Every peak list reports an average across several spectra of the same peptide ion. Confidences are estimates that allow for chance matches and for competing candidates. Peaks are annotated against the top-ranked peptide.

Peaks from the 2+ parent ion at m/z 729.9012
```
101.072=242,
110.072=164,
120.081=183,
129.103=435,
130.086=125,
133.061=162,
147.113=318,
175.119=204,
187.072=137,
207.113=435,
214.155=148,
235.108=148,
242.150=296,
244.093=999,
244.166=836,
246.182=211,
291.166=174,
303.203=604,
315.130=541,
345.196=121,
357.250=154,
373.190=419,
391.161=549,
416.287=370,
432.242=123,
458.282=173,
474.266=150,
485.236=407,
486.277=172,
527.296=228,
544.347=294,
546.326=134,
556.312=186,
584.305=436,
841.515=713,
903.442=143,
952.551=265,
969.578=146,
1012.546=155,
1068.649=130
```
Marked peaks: 147.113 (y1 +K); 246.182 (y2 +V); 546.326 (y4 +K(cam)D); 841.515 (y7 +PVV); 969.578 (y8 +Q); 1068.649 (y9 +V); 244.093 (b2 +DQ); 391.161 (b3 +F); 129.103 (y1-H2O); 130.086 (y1-NH3); 952.551 (y8-NH3); 101.072 (imm(Q)); 120.081 (imm(F))
First choice: DQFVQPVVK(cam)DVK
Reliability: 55%
Close rivals: DQFVQPVVKD(cam)VK (40%)
The peaks do not settle the modification site.
Taxon: Escherichia coli

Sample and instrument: Sample species: Escherichia coli. Spectra were acquired by HCD fragmentation.